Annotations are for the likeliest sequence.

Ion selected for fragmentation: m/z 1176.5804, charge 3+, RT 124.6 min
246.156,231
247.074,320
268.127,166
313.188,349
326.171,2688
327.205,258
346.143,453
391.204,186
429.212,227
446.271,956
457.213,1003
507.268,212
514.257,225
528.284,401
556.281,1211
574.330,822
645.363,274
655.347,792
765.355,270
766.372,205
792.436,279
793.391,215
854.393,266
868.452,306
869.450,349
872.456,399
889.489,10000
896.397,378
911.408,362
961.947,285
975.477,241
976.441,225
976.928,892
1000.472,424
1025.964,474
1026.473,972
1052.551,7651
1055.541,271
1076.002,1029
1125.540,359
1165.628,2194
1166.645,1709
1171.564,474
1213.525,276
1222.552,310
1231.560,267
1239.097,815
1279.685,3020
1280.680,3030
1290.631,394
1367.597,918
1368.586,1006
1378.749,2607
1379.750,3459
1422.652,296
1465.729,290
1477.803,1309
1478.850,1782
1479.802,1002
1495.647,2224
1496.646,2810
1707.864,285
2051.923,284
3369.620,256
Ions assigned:
- 246.16: y2+
- 446.27: y4+
- 574.33: y5+
- 645.36: y6+
- 792.44: y7+
- 889.49: y8+
- 1052.55: y9+
- 1165.63: y10+
- 1279.69: y11+
- 1378.75: y12+
- 1477.80: y13+
- 1367.60: b12+
- 1495.65: b13+
- 976.44: b17++
- 1025.96: b18++
- 872.46: y8-NH3+
- 247.07: internal DM
- 313.19: internal VVN
- 326.17: internal PID
- 327.21: internal VNL
- 346.14: internal DMV
- 457.21: internal PIDM
- 507.27: internal HQIQ
- 556.28: internal PIDMV
- 655.35: internal PIDMVV
- 1026.47: b18++ isotope
- 1280.68: y11+ isotope
- 1379.75: y12+ isotope
- 1496.65: b13+ isotope
Rank 1: GQDDAIMEEHQIQPIDMVVVNLYPFAQTVAR
Estimated confidence: 90%
Molecular formula: C155H243N41O49S2; Calculated mass: 3526.7225 Da; Explained intensity: 76%; Bonds covered: 14 of 30; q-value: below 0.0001; Organism: Escherichia coli; Measured neutral mass: 3526.719 Da; Residues whose order the peaks leave open: G1-I12, P14-M17, T28-V29, A30-R31

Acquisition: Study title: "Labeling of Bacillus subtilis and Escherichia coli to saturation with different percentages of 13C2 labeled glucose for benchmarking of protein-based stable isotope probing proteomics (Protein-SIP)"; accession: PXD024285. The study covers Escherichia coli and Bacillus subtilis subsp. subtilis 6051-HGW. Digested with trypsin. Spectra were recorded on Q Exactive Plus using HCD fragmentation.